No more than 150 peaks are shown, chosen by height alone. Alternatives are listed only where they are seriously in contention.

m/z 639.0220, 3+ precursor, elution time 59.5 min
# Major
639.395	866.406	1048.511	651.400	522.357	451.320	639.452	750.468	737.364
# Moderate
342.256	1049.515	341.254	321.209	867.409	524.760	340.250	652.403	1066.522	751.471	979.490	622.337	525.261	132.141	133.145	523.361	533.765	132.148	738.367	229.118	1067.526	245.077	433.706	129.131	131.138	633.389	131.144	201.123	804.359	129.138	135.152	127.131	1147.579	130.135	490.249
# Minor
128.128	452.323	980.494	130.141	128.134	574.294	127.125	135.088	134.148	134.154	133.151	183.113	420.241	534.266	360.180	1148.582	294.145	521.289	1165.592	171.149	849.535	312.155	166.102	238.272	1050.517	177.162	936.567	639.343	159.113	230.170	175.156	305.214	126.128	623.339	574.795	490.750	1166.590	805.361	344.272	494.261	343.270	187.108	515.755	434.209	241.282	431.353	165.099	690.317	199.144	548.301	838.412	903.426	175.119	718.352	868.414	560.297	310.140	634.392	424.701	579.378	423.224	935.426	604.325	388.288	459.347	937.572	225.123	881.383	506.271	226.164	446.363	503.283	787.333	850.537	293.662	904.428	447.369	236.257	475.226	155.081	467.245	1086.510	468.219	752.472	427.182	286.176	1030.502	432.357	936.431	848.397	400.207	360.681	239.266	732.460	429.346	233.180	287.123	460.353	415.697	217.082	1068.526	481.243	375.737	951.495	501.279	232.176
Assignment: [TMTpro]-DTTDELSVVEAK[TMTpro] 99%
Calculated mass: 1914.0443 Da
Error: -0.1 ppm
Bonds covered: 11 of 11
Measured neutral mass: 1914.044 Da
Residues the ladder does not order: none
Peak identities:
| m/z | ion |
|---|---|
| 126.128 | reporter ion |
| 127.125 | reporter ion |
| 127.131 | reporter ion |
| 128.128 | reporter ion |
| 128.134 | reporter ion |
| 129.131 | reporter ion |
| 129.138 | reporter ion |
| 130.135 | reporter ion |
| 130.141 | reporter ion |
| 131.138 | reporter ion |
| 131.144 | reporter ion |
| 132.141 | reporter ion |
| 132.148 | reporter ion |
| 133.145 | reporter ion |
| 133.151 | reporter ion |
| 134.148 | reporter ion |
| 134.154 | reporter ion |
| 135.152 | reporter ion |
| 159.113 | SV-CO internal |
| 171.149 | VV-CO internal |
| 183.113 | LS-H2O internal |
| 187.108 | SV internal |
| 199.144 | VV internal |
| 201.123 | LS internal |
| 217.082 | TD internal |
| 226.164 | y1^2 |
| 229.118 | VE internal |
| 245.077 | DE internal |
| 286.176 | SVV internal |
| 305.214 | intact tag |
| 375.737 | y4^2 |
| 420.241 | b1 |
| 451.320 | y1 |
| 452.323 | y1 iso1 |
| 503.283 | b2-H2O |
| 521.289 | b2 |
| 522.357 | y2 |
| 523.361 | y2 iso1 |
| 604.325 | b3-H2O |
| 622.337 | b3 |
| 623.339 | b3 iso1 |
| 633.389 | y3-H2O |
| 634.392 | y3-H2O iso1 |
| 651.400 | y3 |
| 652.403 | y3 iso1 |
| 732.460 | y4-H2O |
| 737.364 | b4 |
| 738.367 | b4 iso1 |
| 750.468 | y4 |
| 751.471 | y4 iso1 |
| 752.472 | y4 iso2 |
| 838.412 | a5 |
| 848.397 | b5-H2O |
| 849.535 | y5 |
| 850.537 | y5 iso1 |
| 866.406 | b5 |
| 867.409 | b5 iso1 |
| 868.414 | b5 iso2 |
| 936.567 | y6 |
| 937.572 | y6 iso1 |
| 951.495 | a6 |
| 979.490 | b6 |
| 980.494 | b6 iso1 |
| 1048.511 | b7-H2O |
| 1049.515 | b7-H2O iso1 |
| 1050.517 | b7-H2O iso2 |
| 1066.522 | b7 |
| 1067.526 | b7 iso1 |
| 1068.526 | b7 iso2 |
| 1147.579 | b8-H2O |
| 1148.582 | b8-H2O iso1 |
| 1165.592 | b8 |
| 1166.590 | b8 iso1 |

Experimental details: Biological source: Mus musculus. Sample details: extract: streptavidin-enriched biotinylated proteins; fraction: fraction 3. The proteins underwent trypsin digestion. Method used for fragmentation: HCD.